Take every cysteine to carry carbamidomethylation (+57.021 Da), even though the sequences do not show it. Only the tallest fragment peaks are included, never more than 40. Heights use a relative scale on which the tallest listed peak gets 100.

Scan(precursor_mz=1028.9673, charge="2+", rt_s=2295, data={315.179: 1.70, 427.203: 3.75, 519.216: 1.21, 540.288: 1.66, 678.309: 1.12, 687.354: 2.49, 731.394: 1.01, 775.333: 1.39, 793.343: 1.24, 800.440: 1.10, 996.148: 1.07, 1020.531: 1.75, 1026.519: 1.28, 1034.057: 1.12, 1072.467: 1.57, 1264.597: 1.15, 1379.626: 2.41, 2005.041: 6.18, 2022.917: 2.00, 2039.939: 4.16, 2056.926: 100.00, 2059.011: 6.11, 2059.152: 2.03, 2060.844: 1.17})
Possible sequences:
1. TGDAGYLDEDGYLFIHDR - 0.90
Modified residues: none
Precursor error: +1.3 ppm
Share of listed intensity explained: 79%
Protein: 3-methylmercaptopropionyl-CoA ligase (CCNA_01017, A0A0H3C6Y6)
Location: 403-420
Observed mass: 2055.920 Da
Order taken from the database: T1-L7, E9-D10, G11-Y12, H16-R18
Peak annotations:
| m/z | ion |
|---|---|
| 427.203 | y3 |
| 540.288 | y4 |
| 687.354 | y5 |
| 800.440 | y6 |
| 1020.531 | y8 |
| 1264.597 | y10 |
| 1379.626 | y11 |
| 678.309 | b7 |
| 793.343 | b8 |
| 775.333 | b8-H2O |
| 2056.926 | precursor |

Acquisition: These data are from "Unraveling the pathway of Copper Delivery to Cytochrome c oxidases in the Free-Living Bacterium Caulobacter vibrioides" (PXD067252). The origin of the sample is Caulobacter vibrioides NA1000. Experimental condition: strain: NA1000; material: whole cells. Cleavage enzyme: trypsin. Instrument = timsTOF Pro.